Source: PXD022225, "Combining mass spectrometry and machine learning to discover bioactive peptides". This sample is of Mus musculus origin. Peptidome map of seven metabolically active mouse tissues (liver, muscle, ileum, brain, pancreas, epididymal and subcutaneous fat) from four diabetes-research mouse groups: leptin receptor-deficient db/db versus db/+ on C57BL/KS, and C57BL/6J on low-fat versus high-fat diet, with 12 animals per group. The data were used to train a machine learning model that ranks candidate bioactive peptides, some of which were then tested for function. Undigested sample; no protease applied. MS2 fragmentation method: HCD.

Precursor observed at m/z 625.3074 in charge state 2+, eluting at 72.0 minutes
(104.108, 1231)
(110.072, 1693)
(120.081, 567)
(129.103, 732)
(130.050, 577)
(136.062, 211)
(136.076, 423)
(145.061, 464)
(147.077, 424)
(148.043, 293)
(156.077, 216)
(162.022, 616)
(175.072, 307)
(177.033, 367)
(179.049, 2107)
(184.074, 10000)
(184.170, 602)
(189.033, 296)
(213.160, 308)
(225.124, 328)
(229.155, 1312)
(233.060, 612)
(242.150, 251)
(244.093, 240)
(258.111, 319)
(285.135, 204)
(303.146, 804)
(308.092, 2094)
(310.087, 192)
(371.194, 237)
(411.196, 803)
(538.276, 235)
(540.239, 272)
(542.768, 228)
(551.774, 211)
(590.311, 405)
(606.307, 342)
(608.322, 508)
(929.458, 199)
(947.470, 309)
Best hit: SSSEDKITVHF, 90%
Modifications: none; Calculated mass: 1248.5986 Da; Bonds covered: 3 of 10; From protein: Adrenodoxin, mitochondrial (Fdx1, P46656); Species: Mus musculus
Peaks accounted for: [(110.072, "imm(H)"), (303.146, "y(2)+"), (120.081, "imm(F)"), (147.077, "a(2)+"), (947.470, "b(9)+"), (175.072, "b(2)+"), (244.093, "b(3)-H2O+"), (538.276, "y(9)++"), (542.768, "b(10)++"), (285.135, "y(2)-H2O+"), (929.458, "b(9)-H2O+")]